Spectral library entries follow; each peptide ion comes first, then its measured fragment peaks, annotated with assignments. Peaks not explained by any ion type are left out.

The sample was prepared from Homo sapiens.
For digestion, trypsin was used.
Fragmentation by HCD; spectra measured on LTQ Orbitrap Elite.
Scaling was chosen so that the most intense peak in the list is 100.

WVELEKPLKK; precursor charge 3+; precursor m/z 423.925
m/z 129.103 (I=100) <y_1-H2O>
m/z 130.087 (I=13) <y_1-NH3>
m/z 147.113 (I=15) <y_1>
m/z 159.092 (I=38) <imm(W)>
m/z 257.198 (I=5) <y_2-H2O>
m/z 258.162 (I=11) <a_2>
m/z 275.209 (I=12) <y_2>
m/z 467.336 (I=5) <y_4-H2O>
m/z 483.803 (I=5) <y_8-H2O^2>
m/z 485.346 (I=24) <y_4>
m/z 613.442 (I=6) <y_5>
m/z 742.484 (I=5) <y_6>
m/z 855.567 (I=6) <y_7>
How sure: confident, 99%